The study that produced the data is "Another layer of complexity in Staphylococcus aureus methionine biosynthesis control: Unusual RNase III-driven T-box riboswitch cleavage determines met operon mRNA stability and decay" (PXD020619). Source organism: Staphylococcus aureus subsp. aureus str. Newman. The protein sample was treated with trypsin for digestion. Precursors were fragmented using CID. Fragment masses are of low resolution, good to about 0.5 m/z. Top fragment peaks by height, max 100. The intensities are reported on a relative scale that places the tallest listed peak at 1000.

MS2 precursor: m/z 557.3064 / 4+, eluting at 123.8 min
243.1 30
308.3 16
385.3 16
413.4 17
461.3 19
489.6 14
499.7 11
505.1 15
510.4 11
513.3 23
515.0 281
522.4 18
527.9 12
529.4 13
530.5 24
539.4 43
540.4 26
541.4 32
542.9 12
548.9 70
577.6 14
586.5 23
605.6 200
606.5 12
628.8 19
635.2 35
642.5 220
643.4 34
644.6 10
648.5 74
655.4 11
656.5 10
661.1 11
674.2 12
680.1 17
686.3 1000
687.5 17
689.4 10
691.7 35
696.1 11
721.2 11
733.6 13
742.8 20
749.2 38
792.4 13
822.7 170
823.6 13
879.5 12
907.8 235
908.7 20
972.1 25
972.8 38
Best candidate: AVIEGIFDIDESKDAIHILK (firm, 99%)
Theoretical neutral mass: 2225.1943 Da; Precursor mass error: +1.0 ppm; Intensity explained: 70%; Taxon: Staphylococcus aureus; Observed mass: 2225.196 Da; Order taken from the database: A1-V2, D10-K20
Fragment ions: y11(2+) = 635.2, y12(2+) = 691.7, y13(2+) = 749.2, y14(2+) = 822.7, y14(3+) = 548.9, y15(3+) = 586.5, y16(2+) = 907.8, y17(2+) = 972.1, y17(3+) = 648.5, y18(3+) = 686.3, y2-NH3 = 243.1, y17-H2O(3+) = 642.5, y16(3+) or y5-H2O = 605.6